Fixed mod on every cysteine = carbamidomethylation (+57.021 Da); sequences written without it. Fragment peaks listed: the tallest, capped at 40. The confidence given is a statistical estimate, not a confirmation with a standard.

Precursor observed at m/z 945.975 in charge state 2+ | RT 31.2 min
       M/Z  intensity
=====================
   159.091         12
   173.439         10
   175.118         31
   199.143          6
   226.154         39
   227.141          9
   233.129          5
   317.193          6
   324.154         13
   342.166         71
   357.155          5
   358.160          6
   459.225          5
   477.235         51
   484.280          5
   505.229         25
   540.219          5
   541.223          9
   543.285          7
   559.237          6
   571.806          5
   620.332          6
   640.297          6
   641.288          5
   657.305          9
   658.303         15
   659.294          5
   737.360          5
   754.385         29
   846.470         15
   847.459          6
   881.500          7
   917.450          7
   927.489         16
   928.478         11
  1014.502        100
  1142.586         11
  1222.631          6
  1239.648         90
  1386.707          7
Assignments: 175.118 y_1 | 317.193 y_3 | 543.285 y_5 | 754.385 y_7 | 917.450 y_8 | 459.225 y_8^2 | 1014.502 y_9 | 1142.586 y_10 | 571.806 y_10^2 | 1239.648 y_11 | 620.332 y_11^2 | 1386.707 y_12 | 227.141 b_2 | 342.166 b_3 | 505.229 b_4 | 640.297 y_6-NH3 | 737.360 y_7-NH3 | 1222.631 y_11-NH3 | 324.154 b_3-H2O | 199.143 a_2 | 477.235 a_4 | 226.154 internal PK
Likeliest peptide: [Delta:H(2)C(2)]-LSDYFPKPYPNPEAAR (prob. 85%)
PTMs: an acetaldehyde adduct on the N-terminus; Share of listed intensity explained: 78%; Backbone bonds with an ion: 11 of 15; Protein match: Cytochrome c1, heme protein, mitochondrial (Cyc1, Q9D0M3); Order not shown by the fragments: L1-S2, P10-N11, P12-E13

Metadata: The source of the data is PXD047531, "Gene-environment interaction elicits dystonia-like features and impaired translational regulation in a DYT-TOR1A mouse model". The specimen is from Mus musculus. Tissue lysed in RIPA buffer, acetone precipitated, reduced and alkylated, separated by SDS-PAGE, each lane cut into 15 slices and digested in-gel with trypsin; nanoLC-MS/MS on Orbitrap Fusion, 30 min C18 gradient, HCD, data-dependent label-free acquisition. The sample: material: cerebral cortex; treatment: naive (no nerve injury); fraction: 5. Proteolytic enzyme: trypsin. Spectra were recorded on Orbitrap Fusion using HCD fragmentation.